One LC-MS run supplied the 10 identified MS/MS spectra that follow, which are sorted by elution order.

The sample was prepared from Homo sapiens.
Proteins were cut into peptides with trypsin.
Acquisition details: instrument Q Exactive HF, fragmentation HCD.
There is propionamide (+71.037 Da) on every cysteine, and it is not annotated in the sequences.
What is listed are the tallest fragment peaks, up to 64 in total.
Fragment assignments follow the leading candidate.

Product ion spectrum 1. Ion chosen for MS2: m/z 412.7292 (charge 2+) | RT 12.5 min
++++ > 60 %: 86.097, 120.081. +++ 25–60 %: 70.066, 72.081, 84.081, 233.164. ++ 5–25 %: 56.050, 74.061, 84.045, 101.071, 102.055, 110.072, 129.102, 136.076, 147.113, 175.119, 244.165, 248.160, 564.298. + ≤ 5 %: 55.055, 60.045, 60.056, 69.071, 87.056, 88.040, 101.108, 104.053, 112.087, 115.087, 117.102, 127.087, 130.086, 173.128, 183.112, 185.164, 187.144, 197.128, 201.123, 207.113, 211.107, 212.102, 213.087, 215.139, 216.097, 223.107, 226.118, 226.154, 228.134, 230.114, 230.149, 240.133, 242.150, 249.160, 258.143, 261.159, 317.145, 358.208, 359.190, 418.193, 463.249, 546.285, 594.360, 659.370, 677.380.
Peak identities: 60.045 = imm(S); 74.061 = imm(T); 84.045 = imm(Q-NH3); 84.081 = imm(K-NH3); 86.097 = imm(L/I); 101.071 = imm(Q); 101.108 = imm(K); 120.081 = imm(F); 129.102 = y1-H2O+; 130.086 = y1-NH3+; 147.113 = y1+; 187.144 = internal LT-CO; 197.128 = internal LT-H2O; 212.102 = internal QT-H2O; 215.139 = internal LT; 216.097 = internal SQ; 230.114 = internal QT; 230.149 = y2-H2O+; 233.164 = a2+; 248.160 = y2+; 261.159 = b2+; 317.145 = internal TSQ; 358.208 = y3-H2O+; 359.190 = y3-NH3+; 418.193 = internal TSQT; 463.249 = y4+; 546.285 = y5-H2O+; 564.298 = y5+; 659.370 = y6-H2O+; 677.380 = y6+
Call: FLTSQTK (prob. 0.99)

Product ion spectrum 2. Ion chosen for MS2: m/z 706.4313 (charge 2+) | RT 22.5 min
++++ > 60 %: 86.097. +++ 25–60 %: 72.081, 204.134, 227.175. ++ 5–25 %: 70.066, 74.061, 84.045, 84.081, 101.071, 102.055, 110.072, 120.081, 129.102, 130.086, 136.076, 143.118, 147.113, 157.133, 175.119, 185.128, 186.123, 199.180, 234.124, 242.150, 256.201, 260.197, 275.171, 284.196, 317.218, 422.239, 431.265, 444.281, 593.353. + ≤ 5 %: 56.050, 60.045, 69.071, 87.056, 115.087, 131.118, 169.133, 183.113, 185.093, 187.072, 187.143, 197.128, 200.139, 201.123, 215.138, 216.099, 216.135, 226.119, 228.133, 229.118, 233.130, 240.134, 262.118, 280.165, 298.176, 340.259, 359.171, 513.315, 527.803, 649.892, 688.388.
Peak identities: 60.045 = imm(S); 72.081 = imm(V); 84.045 = imm(Q-NH3); 84.081 = imm(K-NH3); 86.097 = imm(L/I); 87.056 = imm(N); 101.071 = imm(Q); 129.102 = y1-H2O+; 130.086 = y1-NH3+; 147.113 = y1+; 186.123 = y2-H2O+; 199.180 = a2+; 204.134 = y2+; 216.099 = internal QS; 216.135 = internal SK; 227.175 = b2+; 228.133 = internal GAV; 242.150 = internal LQ; 284.196 = internal AVI; 317.218 = y3+; 340.259 = b3+; 527.803 = y11-H2O++; 593.353 = y12++; 649.892 = y13++
Call: ILLQSKNAGAVIGK (prob. 0.90)

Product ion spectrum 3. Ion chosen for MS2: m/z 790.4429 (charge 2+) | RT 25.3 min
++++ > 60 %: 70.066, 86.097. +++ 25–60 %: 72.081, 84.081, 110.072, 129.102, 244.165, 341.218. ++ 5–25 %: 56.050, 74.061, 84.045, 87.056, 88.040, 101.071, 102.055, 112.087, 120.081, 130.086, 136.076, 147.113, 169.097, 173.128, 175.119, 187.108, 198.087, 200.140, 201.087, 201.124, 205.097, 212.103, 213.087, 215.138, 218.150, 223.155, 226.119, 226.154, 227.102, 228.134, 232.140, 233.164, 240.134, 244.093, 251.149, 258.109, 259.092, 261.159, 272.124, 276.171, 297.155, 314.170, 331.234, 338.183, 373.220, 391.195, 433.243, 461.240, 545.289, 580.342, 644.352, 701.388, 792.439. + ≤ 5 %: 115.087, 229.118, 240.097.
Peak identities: 70.066 = imm(P); 72.081 = imm(V); 84.081 = imm(K-NH3); 86.097 = imm(L/I); 129.102 = y1-H2O+; 130.086 = y1-NH3+; 147.113 = y1+; 226.154 = b2+; 240.134 = internal PAA; 244.165 = y2+; 341.218 = y3+; 580.342 = y6+
Call: KPM(+15.99)SLASGLVPAAPPK (prob. 0.90)

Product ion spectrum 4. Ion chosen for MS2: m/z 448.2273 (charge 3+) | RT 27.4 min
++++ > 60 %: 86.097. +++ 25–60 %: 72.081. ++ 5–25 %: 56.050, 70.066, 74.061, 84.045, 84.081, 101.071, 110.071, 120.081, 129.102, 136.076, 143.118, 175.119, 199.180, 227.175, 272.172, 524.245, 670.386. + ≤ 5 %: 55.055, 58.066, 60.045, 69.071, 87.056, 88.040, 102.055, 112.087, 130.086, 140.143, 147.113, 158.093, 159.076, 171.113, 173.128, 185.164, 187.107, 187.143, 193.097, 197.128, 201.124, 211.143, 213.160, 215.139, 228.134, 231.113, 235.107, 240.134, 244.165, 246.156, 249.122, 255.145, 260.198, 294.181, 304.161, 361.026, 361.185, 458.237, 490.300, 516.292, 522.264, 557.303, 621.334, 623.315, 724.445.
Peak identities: 60.045 = imm(S); 72.081 = imm(V); 84.045 = imm(E-H2O); 84.081 = imm(K-NH3); 86.097 = imm(L/I); 88.040 = imm(D); 102.055 = imm(E); 112.087 = imm(R-NH3); 120.081 = imm(F); 136.076 = imm(Y); 158.093 = y1-NH3+; 173.128 = internal SI-CO; 175.119 = y1+; 201.124 = internal SI; 235.107 = internal FS; 240.134 = b2-H2O+; 304.161 = y2+; 524.245 = y4+; 623.315 = y5+
Call: KEFSIDVGYER (prob. 0.90)

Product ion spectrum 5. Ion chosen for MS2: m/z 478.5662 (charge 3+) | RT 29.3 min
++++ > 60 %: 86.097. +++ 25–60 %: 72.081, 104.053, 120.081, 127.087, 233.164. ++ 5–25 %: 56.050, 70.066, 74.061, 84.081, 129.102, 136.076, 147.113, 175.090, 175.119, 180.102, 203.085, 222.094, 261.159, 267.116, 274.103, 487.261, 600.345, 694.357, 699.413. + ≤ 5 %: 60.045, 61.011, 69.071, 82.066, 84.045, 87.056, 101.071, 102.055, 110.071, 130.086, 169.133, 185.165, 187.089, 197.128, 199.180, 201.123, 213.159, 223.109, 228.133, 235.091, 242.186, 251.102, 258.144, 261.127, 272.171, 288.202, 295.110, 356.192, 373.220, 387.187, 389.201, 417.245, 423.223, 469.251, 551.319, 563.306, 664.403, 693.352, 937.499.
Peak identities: 60.045 = imm(S); 74.061 = y1++; 84.045 = imm(E-H2O); 84.081 = imm(K-NH3); 86.097 = imm(L/I); 102.055 = imm(E); 104.053 = imm(M); 120.081 = imm(F); 129.102 = y1-H2O+; 130.086 = y1-NH3+; 136.076 = imm(Y); 147.113 = y1+; 175.090 = a2+; 203.085 = b2+; 258.144 = y2-H2O+; 274.103 = internal SGE; 387.187 = internal SGEL; 423.223 = y3+; 469.251 = y8++; 551.319 = y4+; 664.403 = y5+; 937.499 = y8+
Call: AMMYSGELKFEK (prob. 0.99)

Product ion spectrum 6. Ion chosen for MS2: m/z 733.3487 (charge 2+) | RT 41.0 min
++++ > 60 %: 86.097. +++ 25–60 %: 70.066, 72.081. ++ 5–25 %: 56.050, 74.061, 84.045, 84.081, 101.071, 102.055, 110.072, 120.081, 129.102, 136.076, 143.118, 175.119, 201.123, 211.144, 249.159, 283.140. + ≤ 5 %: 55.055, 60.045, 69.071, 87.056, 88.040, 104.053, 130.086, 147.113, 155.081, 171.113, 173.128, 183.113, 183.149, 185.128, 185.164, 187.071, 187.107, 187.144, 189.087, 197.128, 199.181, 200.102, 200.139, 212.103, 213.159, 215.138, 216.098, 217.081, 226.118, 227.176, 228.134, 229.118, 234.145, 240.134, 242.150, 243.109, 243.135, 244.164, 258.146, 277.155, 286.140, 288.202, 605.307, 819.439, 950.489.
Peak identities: 72.081 = imm(V); 74.061 = imm(T); 84.045 = imm(E-H2O); 86.097 = imm(L/I); 101.071 = a2+; 102.055 = imm(E); 104.053 = imm(M); 175.119 = y1+; 243.109 = b4+; 288.202 = y2+; 605.307 = y5+; 819.439 = y7+; 950.489 = y8+
Call: AGGGCVMTIGEMLR (prob. 0.90)

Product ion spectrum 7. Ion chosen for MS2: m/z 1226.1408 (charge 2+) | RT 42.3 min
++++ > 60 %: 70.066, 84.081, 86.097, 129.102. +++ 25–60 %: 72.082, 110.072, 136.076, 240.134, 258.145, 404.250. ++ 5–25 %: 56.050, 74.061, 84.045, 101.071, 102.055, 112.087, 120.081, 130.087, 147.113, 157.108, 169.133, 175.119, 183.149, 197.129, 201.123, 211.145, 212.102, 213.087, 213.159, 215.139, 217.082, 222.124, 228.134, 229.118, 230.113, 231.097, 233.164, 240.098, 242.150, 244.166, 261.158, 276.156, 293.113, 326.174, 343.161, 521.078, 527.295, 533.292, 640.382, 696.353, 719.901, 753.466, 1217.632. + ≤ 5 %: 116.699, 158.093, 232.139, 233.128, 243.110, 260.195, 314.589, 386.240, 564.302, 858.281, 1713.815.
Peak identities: 72.082 = imm(V); 74.061 = imm(T); 84.045 = imm(E-H2O); 84.081 = imm(K-NH3); 86.097 = imm(L/I); 101.071 = imm(Q); 102.055 = imm(E); 112.087 = imm(R-NH3); 129.102 = y1-H2O+; 130.087 = y1-NH3+; 136.076 = imm(Y); 147.113 = y1+; 258.145 = y2-H2O+; 276.156 = y2+; 386.240 = y3-H2O+; 404.250 = y3+; 527.295 = b4+; 533.292 = y4+; 640.382 = b5+; 696.353 = y5+; 719.901 = b12++; 753.466 = b6+; 1217.632 = precursor-NH3++
Call: RIQEIIEQLDVTTSEYEKEK (prob. 0.90)

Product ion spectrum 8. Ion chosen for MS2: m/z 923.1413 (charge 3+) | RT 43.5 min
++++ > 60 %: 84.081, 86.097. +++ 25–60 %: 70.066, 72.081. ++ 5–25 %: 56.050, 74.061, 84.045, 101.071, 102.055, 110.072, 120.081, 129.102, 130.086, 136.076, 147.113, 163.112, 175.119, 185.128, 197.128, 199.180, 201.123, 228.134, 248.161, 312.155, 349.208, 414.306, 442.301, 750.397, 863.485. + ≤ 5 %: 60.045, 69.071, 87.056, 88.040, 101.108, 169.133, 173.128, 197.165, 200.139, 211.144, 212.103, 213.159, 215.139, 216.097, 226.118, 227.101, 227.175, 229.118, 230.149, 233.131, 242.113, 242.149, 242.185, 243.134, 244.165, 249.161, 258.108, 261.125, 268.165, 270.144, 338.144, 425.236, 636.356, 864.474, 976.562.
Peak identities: 60.045 = imm(S); 70.066 = imm(P); 72.081 = imm(V); 74.061 = y1++; 84.081 = imm(K-NH3); 86.097 = imm(L/I); 87.056 = imm(N); 88.040 = imm(D); 101.108 = a1+; 129.102 = y1-H2O+; 130.086 = y1-NH3+; 147.113 = y1+; 169.133 = internal PV-CO; 173.128 = internal IS-CO; 197.128 = internal PV; 199.180 = internal II-CO; 200.139 = internal LN-CO; 201.123 = internal IS; 211.144 = internal IP; 215.139 = internal IT; 227.175 = internal II; 228.134 = internal LN; 229.118 = internal DI; 230.149 = y2-H2O+; 233.131 = internal M(+15.99)L-CO; 242.185 = b2+; 248.161 = y2+; 261.125 = internal M(+15.99)L; 312.155 = internal PVD; 349.208 = y3+; 414.306 = a4+; 425.236 = internal IPVD; 442.301 = b4+; 636.356 = y6+; 750.397 = y7+; 863.485 = y8+; 976.562 = y9+
Call: KISIPVDISDSDM(+15.99)M(+15.99)LNIINSSITTK (prob. 0.90)

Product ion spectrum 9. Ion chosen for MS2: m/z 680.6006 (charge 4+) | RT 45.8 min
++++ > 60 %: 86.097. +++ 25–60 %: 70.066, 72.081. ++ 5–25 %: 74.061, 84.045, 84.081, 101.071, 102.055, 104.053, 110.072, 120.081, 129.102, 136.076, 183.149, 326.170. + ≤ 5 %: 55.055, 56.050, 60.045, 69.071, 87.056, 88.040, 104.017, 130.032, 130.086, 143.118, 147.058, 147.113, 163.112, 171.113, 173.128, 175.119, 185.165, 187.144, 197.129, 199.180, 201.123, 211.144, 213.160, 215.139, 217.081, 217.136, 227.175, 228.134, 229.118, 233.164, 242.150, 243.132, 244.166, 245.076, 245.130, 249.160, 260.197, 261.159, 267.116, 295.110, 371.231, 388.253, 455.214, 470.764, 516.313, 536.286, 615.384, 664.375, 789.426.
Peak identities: 70.066 = imm(P); 72.081 = imm(V); 74.061 = y1++; 84.045 = imm(E-H2O); 84.081 = imm(K-NH3); 86.097 = imm(L/I); 88.040 = imm(D); 101.071 = imm(Q); 102.055 = imm(E); 104.053 = imm(M); 110.072 = imm(H); 129.102 = y1-H2O+; 130.086 = y1-NH3+; 136.076 = imm(Y); 143.118 = internal GL-CO; 147.113 = y1+; 171.113 = internal GL; 183.149 = internal PI-CO; 185.165 = internal VI-CO; 201.123 = internal EV-CO; 211.144 = internal PI; 213.160 = internal VI; 215.139 = internal LE-CO; 217.081 = internal DE-CO; 217.136 = internal MI-CO; 228.134 = internal VQ; 229.118 = internal EV; 242.150 = internal QL; 243.132 = internal LE; 245.076 = internal DE; 245.130 = internal MI; 260.197 = y2+; 267.116 = internal YM-CO; 295.110 = internal YM; 326.170 = internal PID; 371.231 = y3-NH3+; 388.253 = y3+; 455.214 = internal EPID; 470.764 = b8++; 516.313 = y4+; 536.286 = b9++; 615.384 = y5+; 664.375 = b6+; 789.426 = y6+
Call: KHGLEVIYMIEPIDEYCVQQLK (prob. 0.90)

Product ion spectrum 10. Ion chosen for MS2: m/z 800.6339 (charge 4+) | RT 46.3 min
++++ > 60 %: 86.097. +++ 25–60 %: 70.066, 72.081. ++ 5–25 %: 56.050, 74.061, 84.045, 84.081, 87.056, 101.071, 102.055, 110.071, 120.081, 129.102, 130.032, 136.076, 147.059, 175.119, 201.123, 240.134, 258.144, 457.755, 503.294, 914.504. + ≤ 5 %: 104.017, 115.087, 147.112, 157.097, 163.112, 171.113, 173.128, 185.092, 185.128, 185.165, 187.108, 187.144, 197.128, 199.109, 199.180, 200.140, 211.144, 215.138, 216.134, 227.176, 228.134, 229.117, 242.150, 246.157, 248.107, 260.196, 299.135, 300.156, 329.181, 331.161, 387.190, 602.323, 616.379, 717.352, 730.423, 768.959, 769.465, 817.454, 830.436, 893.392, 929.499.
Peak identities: 70.066 = imm(P); 74.061 = imm(T); 84.045 = imm(E-H2O); 84.081 = imm(K-NH3); 86.097 = imm(L/I); 87.056 = imm(N); 102.055 = imm(E); 110.071 = imm(H); 120.081 = imm(F); 136.076 = imm(Y); 157.097 = internal PS-CO; 171.113 = internal LG; 175.119 = y1+; 185.092 = internal PS; 187.144 = internal LT-CO; 197.128 = internal LT-H2O; 199.109 = b2-NH3+; 199.180 = internal IL-CO; 200.140 = internal NL-CO; 215.138 = internal LT; 216.134 = b2+; 227.176 = internal IL; 228.134 = internal NL; 299.135 = internal PSN; 329.181 = internal LGTG; 331.161 = b3+; 457.755 = y9++; 503.294 = y5+; 616.379 = y6+; 730.423 = y7+; 817.454 = y8+; 914.504 = y9+
Call: SKDYEFM(+15.99)WNPHLGYILTCPSNLGTGLR (prob. 0.90)